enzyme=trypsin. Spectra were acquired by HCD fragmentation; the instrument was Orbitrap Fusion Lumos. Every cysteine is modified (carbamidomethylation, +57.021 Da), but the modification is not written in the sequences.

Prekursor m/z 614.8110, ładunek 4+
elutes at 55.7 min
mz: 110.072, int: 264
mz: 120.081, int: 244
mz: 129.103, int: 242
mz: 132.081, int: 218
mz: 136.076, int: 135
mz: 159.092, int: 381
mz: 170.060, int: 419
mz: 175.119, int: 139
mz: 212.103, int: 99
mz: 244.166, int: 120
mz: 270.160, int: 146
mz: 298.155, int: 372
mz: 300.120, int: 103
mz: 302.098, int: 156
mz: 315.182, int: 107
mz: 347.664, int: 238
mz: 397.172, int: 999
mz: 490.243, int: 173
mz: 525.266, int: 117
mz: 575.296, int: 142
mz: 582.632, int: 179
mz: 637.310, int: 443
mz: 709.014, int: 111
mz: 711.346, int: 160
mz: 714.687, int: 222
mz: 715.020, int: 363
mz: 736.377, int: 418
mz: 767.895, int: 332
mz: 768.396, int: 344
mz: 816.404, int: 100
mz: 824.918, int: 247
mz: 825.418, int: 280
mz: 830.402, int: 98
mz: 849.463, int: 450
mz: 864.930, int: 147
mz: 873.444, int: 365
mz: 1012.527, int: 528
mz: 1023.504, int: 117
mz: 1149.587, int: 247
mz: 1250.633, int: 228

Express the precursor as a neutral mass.
It comes to 2455.215 Da, via (m/z − 1.00728) × 4.

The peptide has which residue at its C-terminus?
R (arginine).

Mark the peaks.
- 175.119: y1
- 490.243: y3
- 637.310: y4
- 736.377: y5
- 849.463: y6
- 1012.527: y7
- 1149.587: y8
- 575.296: y8^2
- 1250.633: y9
- 767.895: y12^2
- 824.918: y13^2
- 873.444: y14^2
- 582.632: y14^3
- 714.687: y18^3
- 315.182: b2
- 711.346: b6
- 816.404: y13-NH3^2
- 864.930: y14-NH3^2
- 298.155: b2-NH3
- 347.664: b6-NH3^2
- 212.103: internal-PN
- 300.120: internal-PSD
- 397.172: internal-PPSD
- 110.072: imm. H
- 120.081: imm. F
- 136.076: imm. Y
- 159.092: imm. W
- 715.020: y18^3 iso1
- 768.396: y12^2 iso1
- 825.418: y13^2 iso1

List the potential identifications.
WKPPSDPNGNITHYLVFWER (very high)

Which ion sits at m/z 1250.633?
m/z 1250.633 is y9: the last 9 residues (THYLVFWER), charge 1+.

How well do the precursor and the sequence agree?
The calculated m/z comes out at 614.8091, for an error of +3.1 ppm.

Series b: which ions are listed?
b2 and b6.

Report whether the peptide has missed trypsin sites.
The peptide contains none.